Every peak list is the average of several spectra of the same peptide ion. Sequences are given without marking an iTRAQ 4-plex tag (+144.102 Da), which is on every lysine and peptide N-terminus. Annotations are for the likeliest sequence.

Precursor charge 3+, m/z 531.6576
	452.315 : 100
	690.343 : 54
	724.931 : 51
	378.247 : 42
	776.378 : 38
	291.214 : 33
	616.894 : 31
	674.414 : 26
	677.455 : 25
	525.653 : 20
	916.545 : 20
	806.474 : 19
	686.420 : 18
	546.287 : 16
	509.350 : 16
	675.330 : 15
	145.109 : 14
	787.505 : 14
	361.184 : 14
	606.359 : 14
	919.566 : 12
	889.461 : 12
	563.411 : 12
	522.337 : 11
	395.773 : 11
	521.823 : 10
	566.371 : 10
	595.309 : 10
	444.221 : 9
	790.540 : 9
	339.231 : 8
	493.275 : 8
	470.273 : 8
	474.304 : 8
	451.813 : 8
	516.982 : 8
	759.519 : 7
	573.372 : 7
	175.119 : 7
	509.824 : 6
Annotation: y1 +K (291.214); y2 +K (563.411); y3 +N (677.455); y3(2+) (339.231); y4 +L (790.540); y4(2+) (395.773); y5(2+) +L (452.315); y6(2+) +D (509.824); y7(2+) +L (566.371); y8(2+) +T (616.894); y9(2+) +D (674.414); b2 +TD (361.184); b5 +TLD (690.343); b3-H2O (444.221); precursor-H2O(3+) (525.653); intact tag (145.109)
Top candidate: TDTLDLLNKK
Estimated probability: 99%
Chemical formula: C62[13C]9H125N16[15N]3O21 | Theoretical neutral mass: 1591.9510 Da | Backbone bonds with an ion: 9 of 9

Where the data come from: The sample was sourced from Plasmodium falciparum. Fragmentation | HCD.